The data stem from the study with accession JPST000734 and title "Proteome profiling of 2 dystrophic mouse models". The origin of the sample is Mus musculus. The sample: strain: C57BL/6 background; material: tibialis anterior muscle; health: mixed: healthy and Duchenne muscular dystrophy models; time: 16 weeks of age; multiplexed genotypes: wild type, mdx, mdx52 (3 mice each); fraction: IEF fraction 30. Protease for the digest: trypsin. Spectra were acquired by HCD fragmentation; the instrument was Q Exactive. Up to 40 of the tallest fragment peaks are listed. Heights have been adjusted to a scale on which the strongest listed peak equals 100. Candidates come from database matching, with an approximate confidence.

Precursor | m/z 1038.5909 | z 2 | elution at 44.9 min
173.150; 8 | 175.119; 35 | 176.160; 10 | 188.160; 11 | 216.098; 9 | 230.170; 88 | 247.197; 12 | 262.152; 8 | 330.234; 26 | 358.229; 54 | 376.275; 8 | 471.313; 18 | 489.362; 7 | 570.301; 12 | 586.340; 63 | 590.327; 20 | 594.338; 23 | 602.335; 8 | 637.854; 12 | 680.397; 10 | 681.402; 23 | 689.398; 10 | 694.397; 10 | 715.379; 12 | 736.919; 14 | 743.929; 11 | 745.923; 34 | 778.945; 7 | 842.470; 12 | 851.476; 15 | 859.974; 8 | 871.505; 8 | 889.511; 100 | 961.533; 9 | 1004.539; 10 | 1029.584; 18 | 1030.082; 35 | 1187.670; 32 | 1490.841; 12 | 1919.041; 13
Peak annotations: y1 = 175.119; y2 = 262.152; y5 = 590.327; y6 = 689.398; y8 = 889.511; y9 = 1004.539; y10^2 = 681.402; y11 = 1490.841; y11^2 = 745.923; y13^2 = 859.974; b1 = 358.229; b2 = 471.313; b3 = 586.340; b4 = 715.379; b6 = 1187.670; b7^2 = 637.854; b8^2 = 694.397; b9^2 = 743.929; b11^2 = 851.476; y8-H2O = 871.505; y11-H2O^2 = 736.919; b11-H2O^2 = 842.470; a1 = 330.234; parent-H2O^2 = 1029.584; parent-NH3^2 = 1030.082; int SQ = 216.098; int DEK[TMT6plex] = 602.335; intact tag = 230.170
Proposed sequence: [TMT6plex]-QLDEK[TMT6plex]DSLVSQLSR
Assignment confidence: confident
Mods: a TMT 6/10/11-plex tag on the N-terminus and a TMT 6/10/11-plex tag on K5
Calculated monoisotopic mass: 2075.1628 Da
Matched intensity: 84%
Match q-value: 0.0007
From protein: Myosin-1 (Myh1, Q5SX40)
Residues the ladder does not order: S10-Q11